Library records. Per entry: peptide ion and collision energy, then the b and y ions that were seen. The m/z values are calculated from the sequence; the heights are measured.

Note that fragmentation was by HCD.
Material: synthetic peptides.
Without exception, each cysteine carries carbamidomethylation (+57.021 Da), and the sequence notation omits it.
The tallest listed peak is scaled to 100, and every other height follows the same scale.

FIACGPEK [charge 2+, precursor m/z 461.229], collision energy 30
• 661.297 → 100 "y6"
• 430.230 → 15 "y4"
• 774.381 → 14 "y7"
• 261.160 → 13 "b2"
• 590.260 → 12 "y5"
• 373.208 → 6 "y3"
• 147.113 → 5 "y1"
• 332.197 → 2 "b3"
• 387.694 → 1 "y7++"
• 295.634 → 1 "y5++"

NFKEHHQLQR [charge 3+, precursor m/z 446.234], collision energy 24
• 538.291 → 100 "y8++"
• 341.193 → 42 "y5++"
• 611.826 → 40 "y9++"
• 544.320 → 26 "y4"
• 409.723 → 17 "y6++"
• 416.262 → 12 "y3"
• 474.244 → 12 "y7++"
• 656.315 → 11 "b5"
• 461.220 → 11 "b7++"
• 397.191 → 5 "b6++"
• 262.119 → 5 "b2"
• 681.379 → 5 "y5"
• 818.438 → 4 "y6"
• 175.119 → 3 "y1"

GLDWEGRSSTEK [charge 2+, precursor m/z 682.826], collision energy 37
• 764.390 → 100 "y7"
• 893.432 → 90 "y8"
• 171.113 → 85 "b2"
• 1194.539 → 74 "y10"
• 147.113 → 70 "y1"
• 1079.512 → 66 "y9"
• 540.259 → 54 "y9++"
• 286.140 → 47 "b3"
• 597.773 → 35 "y10++"
• 1218.539 → 26 "b11"
• 276.155 → 20 "y2"
• 1089.496 → 13 "b10"
• 377.203 → 12 "y3"
• 551.267 → 12 "y5"
• 988.448 → 11 "b9"
• 814.384 → 9 "b7"
• 472.219 → 9 "b4"
• 601.262 → 9 "b5"
• 654.315 → 9 "y11++"
• 464.235 → 7 "y4"
• 707.368 → 5 "y6"
• 447.220 → 5 "y8++"
• 382.698 → 5 "y7++"

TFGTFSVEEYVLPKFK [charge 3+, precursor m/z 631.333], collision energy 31
• 519.329 → 100 "y4"
• 822.438 → 47 "y14++"
• 249.123 → 40 "b2"
• 1152.630 → 36 "y9"
• 632.413 → 35 "y5"
• 731.481 → 26 "y6"
• 894.545 → 26 "y7"
• 1023.587 → 22 "y8"
• 743.403 → 15 "y12++"
• 294.181 → 13 "y2"
• 306.145 → 11 "b3"
• 669.869 → 11 "y11++"
• 1338.730 → 9 "y11"
• 1251.698 → 8 "y10"
• 147.113 → 8 "y1"
• 422.276 → 6 "y3"
• 793.927 → 6 "y13++"
• 626.353 → 5 "y10++"
• 576.819 → 4 "y9++"
• 895.972 → 4 "y15++"
• 447.776 → 3 "y7++"
• 998.447 → 2 "b9"
• 407.193 → 1 "b4"
• 316.710 → 1 "y5++"
• 260.168 → 1 "y4++"
• 554.261 → 1 "b5"
• 869.404 → 1 "b8"

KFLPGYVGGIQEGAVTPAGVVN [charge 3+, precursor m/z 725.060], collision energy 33
• 133.061 → 100 "y1"
• 232.129 → 46 "y2"
• 389.255 → 22 "b3"
• 556.309 → 14 "y6"
• 709.377 → 11 "b14++"
• 919.504 → 10 "b9"
• 1032.588 → 10 "b10"
• 805.461 → 9 "b7"
• 809.435 → 9 "b16++"
• 706.392 → 8 "b6"
• 673.859 → 7 "b13++"
• 657.357 → 5 "y7"
• 645.348 → 5 "b12++"
• 758.912 → 4 "b15++"
• 1160.646 → 3 "b11"
• 862.482 → 3 "b8"
• 276.171 → 2 "b2"
• 1417.747 → 2 "b14"
• 756.425 → 2 "y8"
• 516.797 → 2 "b10++"
• 580.827 → 2 "b11++"
• 388.219 → 1 "y4"
• 460.255 → 1 "b9++"
• 431.745 → 1 "b8++"
• 1289.689 → 1 "b12"
• 543.329 → 1 "b5"
• 486.307 → 1 "b4"

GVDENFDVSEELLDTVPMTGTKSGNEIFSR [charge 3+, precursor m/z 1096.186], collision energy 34
• 1524.748 → 100 "y14"
• 762.877 → 70 "y14++"
• 909.442 → 25 "y8"
• 272.124 → 24 "b3"
• 1195.607 → 12 "y11"
• 648.831 → 12 "y12++"
• 175.119 → 11 "y1"
• 157.097 → 11 "b2"
• 822.410 → 11 "y7"
• 1296.654 → 10 "y12"
• 1623.816 → 10 "y15"
• 1138.585 → 9 "y10"
• 1037.537 → 9 "y9"
• 920.449 → 8 "y17++"
• 522.303 → 8 "y4"
• 409.219 → 8 "y3"
• 1206.092 → 7 "y22++"
• 1839.891 → 7 "y17"
• 1427.695 → 6 "y13"
• 976.991 → 5 "y18++"
• 662.278 → 5 "b6"
• 1724.864 → 5 "y16"
• 862.935 → 4 "y16++"
• 1033.533 → 4 "y19++"
• 598.307 → 4 "y11++"
• 326.177 → 4 "y5++"
• 651.346 → 4 "y5"
• 1313.139 → 4 "y24++"
• 401.167 → 4 "b4"
• 515.210 → 4 "b5"
• 262.151 → 4 "y2"

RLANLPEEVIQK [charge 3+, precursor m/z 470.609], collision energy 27
• 455.272 → 100 "b4"
• 421.735 → 59 "y7++"
• 568.357 → 55 "b5"
• 842.462 → 45 "y7"
• 745.409 → 19 "y6"
• 616.366 → 15 "y5"
• 388.255 → 7 "y3"
• 487.324 → 6 "y4"
• 275.171 → 6 "y2"
• 341.230 → 5 "b3"
• 147.113 → 4 "y1"
• 794.452 → 3 "b7"
• 923.495 → 3 "b8"
• 270.192 → 2 "b2"
• 228.140 → 1 "b4++"
• 1022.563 → 1 "b9"
• 284.682 → 1 "b5++"
• 478.277 → 1 "y8++"
• 333.208 → 1 "b6++"
• 462.251 → 1 "b8++"
• 244.166 → 1 "y4++"
• 397.730 → 1 "b7++"
• 171.118 → 1 "b3++"

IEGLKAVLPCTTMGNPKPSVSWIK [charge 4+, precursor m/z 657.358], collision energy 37
• 816.461 → 100 "y7"
• 147.113 → 57 "y1"
• 243.134 → 50 "b2"
• 711.440 → 48 "b7"
• 612.372 → 33 "b6"
• 1041.609 → 31 "y9"
• 300.155 → 28 "b3"
• 260.197 → 26 "y2"
• 824.524 → 26 "b8"
• 773.408 → 20 "y14++"
• 533.308 → 19 "y4"
• 901.950 → 18 "y16++"
• 853.424 → 17 "y15++"
• 1212.674 → 15 "y11"
• 722.884 → 13 "y13++"
• 446.276 → 12 "y3"
• 606.840 → 9 "y11++"
• 642.355 → 9 "b12++"
• 672.353 → 7 "y18+++"
• 672.361 → 7 "y12++"
• 632.377 → 7 "y5"